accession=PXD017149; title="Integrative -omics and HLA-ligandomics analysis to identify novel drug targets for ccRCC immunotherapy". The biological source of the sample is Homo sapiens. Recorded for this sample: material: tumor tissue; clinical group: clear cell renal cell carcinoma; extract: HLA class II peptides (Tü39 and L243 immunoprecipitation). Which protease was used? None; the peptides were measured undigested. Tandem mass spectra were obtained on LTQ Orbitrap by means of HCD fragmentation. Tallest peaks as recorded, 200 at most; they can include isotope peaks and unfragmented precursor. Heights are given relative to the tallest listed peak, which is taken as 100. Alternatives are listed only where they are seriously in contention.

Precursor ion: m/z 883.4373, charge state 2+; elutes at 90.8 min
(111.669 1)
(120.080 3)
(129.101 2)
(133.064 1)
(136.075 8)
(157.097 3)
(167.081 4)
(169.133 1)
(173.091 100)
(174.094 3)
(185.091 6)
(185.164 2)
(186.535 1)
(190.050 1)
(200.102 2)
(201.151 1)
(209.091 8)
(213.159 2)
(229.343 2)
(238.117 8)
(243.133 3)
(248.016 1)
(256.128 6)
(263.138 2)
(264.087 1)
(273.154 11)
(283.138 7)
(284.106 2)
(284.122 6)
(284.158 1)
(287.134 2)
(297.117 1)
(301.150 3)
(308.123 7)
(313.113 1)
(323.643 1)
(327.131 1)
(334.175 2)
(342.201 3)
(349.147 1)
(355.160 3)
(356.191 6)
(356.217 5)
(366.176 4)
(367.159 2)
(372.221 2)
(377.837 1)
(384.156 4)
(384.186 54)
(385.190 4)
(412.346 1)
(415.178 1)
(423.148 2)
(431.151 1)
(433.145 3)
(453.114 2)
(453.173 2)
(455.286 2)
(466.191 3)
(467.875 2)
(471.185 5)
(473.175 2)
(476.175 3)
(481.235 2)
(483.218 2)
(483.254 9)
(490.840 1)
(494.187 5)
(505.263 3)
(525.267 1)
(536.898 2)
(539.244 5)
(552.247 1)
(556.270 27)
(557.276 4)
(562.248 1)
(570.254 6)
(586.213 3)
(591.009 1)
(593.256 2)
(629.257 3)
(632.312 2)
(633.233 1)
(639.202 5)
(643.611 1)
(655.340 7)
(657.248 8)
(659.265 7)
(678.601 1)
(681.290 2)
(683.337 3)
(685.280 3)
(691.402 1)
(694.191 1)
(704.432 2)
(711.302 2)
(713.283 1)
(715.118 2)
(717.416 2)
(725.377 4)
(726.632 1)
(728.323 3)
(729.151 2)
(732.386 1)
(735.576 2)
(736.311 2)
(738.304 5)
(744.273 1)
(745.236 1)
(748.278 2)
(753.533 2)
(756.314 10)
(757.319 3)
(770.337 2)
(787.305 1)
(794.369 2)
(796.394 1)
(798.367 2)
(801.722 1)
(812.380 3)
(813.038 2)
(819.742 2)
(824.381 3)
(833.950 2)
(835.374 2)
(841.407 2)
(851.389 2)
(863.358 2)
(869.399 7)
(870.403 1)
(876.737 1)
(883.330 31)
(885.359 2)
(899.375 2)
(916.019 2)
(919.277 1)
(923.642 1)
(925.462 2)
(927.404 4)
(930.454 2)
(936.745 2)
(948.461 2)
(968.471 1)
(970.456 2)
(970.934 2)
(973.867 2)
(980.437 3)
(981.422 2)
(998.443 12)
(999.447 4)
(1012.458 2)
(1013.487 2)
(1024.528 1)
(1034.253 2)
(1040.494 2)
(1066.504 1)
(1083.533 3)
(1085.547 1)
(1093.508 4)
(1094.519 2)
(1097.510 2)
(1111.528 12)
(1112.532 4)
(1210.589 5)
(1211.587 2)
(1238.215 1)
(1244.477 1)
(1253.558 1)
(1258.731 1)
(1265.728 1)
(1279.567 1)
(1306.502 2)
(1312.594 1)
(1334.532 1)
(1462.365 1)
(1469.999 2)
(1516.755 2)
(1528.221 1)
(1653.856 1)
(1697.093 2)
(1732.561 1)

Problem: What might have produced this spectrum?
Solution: ADSGYYVLELVPSAQPG [confident]

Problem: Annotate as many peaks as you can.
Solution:
ion	m/z
y2	173.091
y3	301.150
y6	556.270
y7	655.340
b5	494.187
b6	657.248
b7	756.314
b8	869.399
b9	998.443
b10	1111.528
b11	1210.589
y3-H2O	283.138
y3-NH3	284.122
y4-NH3	355.160
y6-NH3	539.244
b4-H2O	313.113
b5-H2O	476.175
b7-H2O	738.304
b8-H2O	851.389
b9-H2O	980.437
b10-H2O	1093.508
a5	466.191
a6	629.257
a7	728.323
a8	841.407
a10	1083.533
internal PS-CO	157.097
internal PS-H2O	167.081
internal PS	185.091
internal VL-CO	185.164
internal AQ	200.102
internal VL	213.159
internal PSA-H2O	238.117
internal LE	243.133
internal PSA	256.128
internal YV	263.138
internal VPS	284.158
internal SAQ	287.134
internal SGY	308.123
internal YY	327.131
internal VLE	342.201
internal LEL	356.217
internal GYY	384.156
internal PSAQ	384.186
internal DSGY	423.148
internal VLEL	455.286
internal SGYY	471.185
internal PSAQP	481.235
internal GYYV	483.218
internal YVLE	505.263
imm Y	136.075
y2 13C	174.094
internal PSAQ 13C	385.190
y6 13C	557.276
b7 13C	757.319
b8 13C	870.403
b9 13C	999.447
b10-H2O 13C	1094.519
b10 13C	1112.532
b11 13C	1211.587

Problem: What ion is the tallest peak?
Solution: m/z 173.091, ion y2, the last 2 residues (PG), charge 1+.

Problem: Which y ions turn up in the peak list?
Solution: y2, y3, y6 and y7.

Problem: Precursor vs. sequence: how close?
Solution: Calc. m/z 883.4358, error +1.7 ppm.

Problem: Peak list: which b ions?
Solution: b5, b6, b7, b8, b9, b10 and b11.